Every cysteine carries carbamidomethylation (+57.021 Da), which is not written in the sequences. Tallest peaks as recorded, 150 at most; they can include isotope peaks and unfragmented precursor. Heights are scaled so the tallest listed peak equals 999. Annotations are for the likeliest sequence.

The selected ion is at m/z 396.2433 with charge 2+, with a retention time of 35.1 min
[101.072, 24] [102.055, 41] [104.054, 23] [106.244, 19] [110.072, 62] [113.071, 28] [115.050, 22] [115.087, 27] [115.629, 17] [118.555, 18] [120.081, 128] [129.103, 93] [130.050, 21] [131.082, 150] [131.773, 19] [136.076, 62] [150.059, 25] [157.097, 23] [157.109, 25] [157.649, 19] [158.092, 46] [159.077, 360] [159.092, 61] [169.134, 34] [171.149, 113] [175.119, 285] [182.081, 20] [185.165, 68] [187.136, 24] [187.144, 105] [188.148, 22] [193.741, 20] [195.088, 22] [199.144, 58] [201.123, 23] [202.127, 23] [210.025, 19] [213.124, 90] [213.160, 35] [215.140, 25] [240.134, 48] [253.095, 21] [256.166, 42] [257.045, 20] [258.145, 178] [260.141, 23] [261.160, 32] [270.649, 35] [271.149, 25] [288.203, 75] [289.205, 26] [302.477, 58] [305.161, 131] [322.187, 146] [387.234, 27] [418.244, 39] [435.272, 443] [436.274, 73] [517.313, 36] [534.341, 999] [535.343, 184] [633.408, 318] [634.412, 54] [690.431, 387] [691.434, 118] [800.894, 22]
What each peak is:
175.119  y1 +R
534.341  y4 +FLV
633.408  y5 +V
159.077  b2 +AS
258.145  b3 +V
157.109  y1-H2O
158.092  y1-NH3
517.313  y4-NH3
240.134  b3-H2O
131.082  a2
387.234  prec-H2O^2
185.165  internal-LV-CO
213.160  internal-LV
261.160  internal-FL
120.081  imm. F
535.343  y4 iso1
634.412  y5 iso1
Peptide: ASVFLVR (prob. 0.65)
Observed mass: 790.472 Da

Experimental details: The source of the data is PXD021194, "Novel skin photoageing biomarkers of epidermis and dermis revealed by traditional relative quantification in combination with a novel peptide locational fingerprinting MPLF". The sample under study is from Homo sapiens. The digestion used trypsin. Which instrument? Q Exactive.